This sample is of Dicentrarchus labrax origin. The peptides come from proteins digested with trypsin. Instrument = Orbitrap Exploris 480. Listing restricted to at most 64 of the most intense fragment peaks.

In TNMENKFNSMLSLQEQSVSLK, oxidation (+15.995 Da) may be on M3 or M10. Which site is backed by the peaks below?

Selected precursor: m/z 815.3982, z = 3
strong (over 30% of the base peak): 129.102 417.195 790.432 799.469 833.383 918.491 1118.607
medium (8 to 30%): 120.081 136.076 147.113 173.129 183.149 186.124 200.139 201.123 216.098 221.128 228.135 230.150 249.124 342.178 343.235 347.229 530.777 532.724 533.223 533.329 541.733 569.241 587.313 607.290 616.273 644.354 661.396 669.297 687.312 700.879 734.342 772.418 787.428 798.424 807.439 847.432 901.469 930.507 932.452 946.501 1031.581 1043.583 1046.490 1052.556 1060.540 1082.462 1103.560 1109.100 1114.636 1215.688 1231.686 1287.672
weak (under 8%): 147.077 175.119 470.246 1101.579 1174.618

The modification is located at M3, i.e. TNM[Oxidation]ENKFNSMLSLQEQSVSLK. A fit to b(9)++ at 541.733 and b(9) at 1082.462 is obtained with M3 and not with M10.

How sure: secure
Assigned peaks: y(1) +K (147.113), y(3) +SL (347.229), y(5) +SV (533.329), y(6) +Q (661.396), y(7) +E (790.432), y(8) +Q (918.491), y(9) +L (1031.581), y(10) +S (1118.607), y(11) +L (1231.686), b(2) +TN (216.098), b(9) (1082.462), b(9)++ (541.733), y(1)-H2O (129.102), y(7)-H2O (772.418), y(8)-NH3 (901.469), y(10)-NH3 (1101.579), y(15)-NH3++ (847.432), b(9)-H2O++ (532.724), b(9)-NH3++ (533.223), immonium F (120.081)
Probable second peptide in the scan: TKISTNVEETKTALMPIVESVR, 3+, precursor 816.11. Ions: y(1) (175.119), b(2) (230.150), b(3) (343.235), y(7) (799.469), y(8) (930.507), b(10) (1103.560), y(10) (1114.636)